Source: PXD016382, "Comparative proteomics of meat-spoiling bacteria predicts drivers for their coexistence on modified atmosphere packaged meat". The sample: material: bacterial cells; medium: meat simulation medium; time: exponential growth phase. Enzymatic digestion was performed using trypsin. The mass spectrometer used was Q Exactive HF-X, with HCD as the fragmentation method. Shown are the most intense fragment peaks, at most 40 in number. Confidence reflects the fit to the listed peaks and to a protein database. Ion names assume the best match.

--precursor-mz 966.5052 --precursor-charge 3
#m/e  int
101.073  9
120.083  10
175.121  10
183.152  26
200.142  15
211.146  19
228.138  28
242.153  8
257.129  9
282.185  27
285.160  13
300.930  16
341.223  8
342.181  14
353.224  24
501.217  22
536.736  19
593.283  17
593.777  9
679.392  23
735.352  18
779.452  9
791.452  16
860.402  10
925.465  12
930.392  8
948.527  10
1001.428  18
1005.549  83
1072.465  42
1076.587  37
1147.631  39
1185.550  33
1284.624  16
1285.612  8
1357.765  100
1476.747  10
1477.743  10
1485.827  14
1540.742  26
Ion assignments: y1 +R 175.121; y7 779.452; y9 +PE 1005.549; y10 +A 1076.587; y11 +A 1147.631; y13 +PI 1357.765; y13 2+ 679.392; y15 +GA 1485.827; b9 930.392; b10 +A 1001.428; b10 2+ 501.217; b11 +A 1072.465; b11 2+ 536.736; b12 +I 1185.550; b12 2+ 593.283; b13 +V 1284.624; b15 2+ +QG 735.352; b16 +A 1540.742; internal PI-CO 183.152; internal VQ-CO 200.142; internal PI 211.146; internal VQ 228.138; internal QGA 257.129; internal API 282.185; internal VQG 285.160; internal IVQ 341.223; internal APIA 353.224; immonium Q 101.073; immonium F 120.083
Likeliest peptide: MHGFEAEGAAAIVQGAPIAAPETFATAIR
Probability: 90%
PTMs: none; Calculated monoisotopic mass: 2896.4542 Da; Share of listed intensity explained: 85%; Protein: Threonine synthase (thrC, A0A1D2LFQ4); Order not fixed by the main ion series: M1-A9, P17-I18, P21-E22, T23-I28